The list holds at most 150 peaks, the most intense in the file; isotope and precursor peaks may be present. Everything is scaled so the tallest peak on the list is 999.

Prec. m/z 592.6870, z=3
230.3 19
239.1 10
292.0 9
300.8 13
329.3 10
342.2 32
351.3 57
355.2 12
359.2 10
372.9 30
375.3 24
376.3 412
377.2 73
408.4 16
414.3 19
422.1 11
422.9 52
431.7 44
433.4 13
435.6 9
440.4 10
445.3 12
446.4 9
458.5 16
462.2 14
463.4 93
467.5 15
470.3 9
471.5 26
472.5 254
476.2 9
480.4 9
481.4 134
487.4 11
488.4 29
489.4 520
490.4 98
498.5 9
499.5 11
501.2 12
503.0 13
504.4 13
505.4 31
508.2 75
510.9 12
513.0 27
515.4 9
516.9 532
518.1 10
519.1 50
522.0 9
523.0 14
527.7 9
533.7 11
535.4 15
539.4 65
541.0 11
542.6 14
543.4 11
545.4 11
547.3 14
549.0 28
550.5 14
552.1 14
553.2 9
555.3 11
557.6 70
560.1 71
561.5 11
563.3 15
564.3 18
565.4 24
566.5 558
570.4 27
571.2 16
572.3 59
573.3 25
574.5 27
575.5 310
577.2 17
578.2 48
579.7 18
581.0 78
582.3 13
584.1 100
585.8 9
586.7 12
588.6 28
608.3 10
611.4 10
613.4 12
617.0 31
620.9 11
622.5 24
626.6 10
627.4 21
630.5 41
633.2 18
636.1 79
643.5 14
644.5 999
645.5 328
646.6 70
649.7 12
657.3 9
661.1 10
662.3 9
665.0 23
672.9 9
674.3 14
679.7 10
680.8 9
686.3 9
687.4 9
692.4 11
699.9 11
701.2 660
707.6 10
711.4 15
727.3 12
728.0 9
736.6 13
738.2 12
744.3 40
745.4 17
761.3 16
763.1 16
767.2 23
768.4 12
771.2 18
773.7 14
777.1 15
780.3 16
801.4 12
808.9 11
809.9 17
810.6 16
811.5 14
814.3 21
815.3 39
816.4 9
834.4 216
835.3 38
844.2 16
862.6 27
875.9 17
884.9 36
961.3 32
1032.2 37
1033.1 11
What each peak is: 376.3 = y1, 489.4 = y2, 588.6 = y3, 862.6 = b5, 481.4 = b6++, 516.9 = b7++, 566.5 = b8++, 644.5 = b10++, 701.2 = b11++, 570.4 = y3-H2O, 834.4 = a5, 377.2 = y1 M+1, 490.4 = y2 M+1
Proposed peptides: {"(tmt)-DMRQ(deam)TVAVGVIK(tmt)": 0.60, "(tmt)-DMR(cit)QTVAVGVIK(tmt)": 0.25}
Too few site-determining ions to place the modification firmly.

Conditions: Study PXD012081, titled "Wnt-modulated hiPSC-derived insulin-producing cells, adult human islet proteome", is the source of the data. The biological source of the sample is Homo sapiens. Recorded for this sample: run type: fraction series; material: hiPSC-derived pancreatic endocrine cells and adult pancreatic islets (mixed in TMT pool); extract: basic pH reversed-phase peptide fraction. Proteins were subjected to digestion with trypsin. Fragmentation: CID; instrument: Orbitrap Fusion. Expect fragment mass errors of up to 0.5 m/z.